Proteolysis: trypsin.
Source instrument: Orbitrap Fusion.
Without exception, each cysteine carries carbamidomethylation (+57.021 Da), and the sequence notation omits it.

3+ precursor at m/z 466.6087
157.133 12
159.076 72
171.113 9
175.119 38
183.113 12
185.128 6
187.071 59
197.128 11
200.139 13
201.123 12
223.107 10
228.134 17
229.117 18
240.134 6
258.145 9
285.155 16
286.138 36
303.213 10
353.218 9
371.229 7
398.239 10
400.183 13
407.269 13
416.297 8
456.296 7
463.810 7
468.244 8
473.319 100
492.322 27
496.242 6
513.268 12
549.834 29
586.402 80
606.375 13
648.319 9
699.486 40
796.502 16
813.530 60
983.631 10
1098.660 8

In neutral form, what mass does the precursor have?
By the relation M = (m/z − 1.00728) × 3, M is 1396.804 Da.

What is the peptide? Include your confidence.
GELDGLNLIGLKR, probability 99%

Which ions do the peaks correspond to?
159.08 is a2, 171.11 is int. GL, 175.12 is y1, 187.07 is b2, 200.14 is y3-NH3 2+, 201.12 is int. LD-CO, 228.13 is int. LN, 229.12 is int. LD, 285.16 is int. GLN, 286.14 is int. LDG, 303.21 is y2, 398.24 is int. GLNL, 400.18 is int. DGLN, 407.27 is y7 2+, 416.30 is y3, 456.30 is y4-NH3, 463.81 is y8 2+, 473.32 is y4, 492.32 is y9 2+, 549.83 is y10 2+, 586.40 is y5, 606.38 is y11 2+, 699.49 is y6, 796.50 is y7-NH3, 813.53 is y7, 983.63 is y9, 1098.66 is y10

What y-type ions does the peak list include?
y1, y2, y3, y4, y5, y6, y7, y8, y9, y10 and y11.

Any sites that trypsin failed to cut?
1, after K12.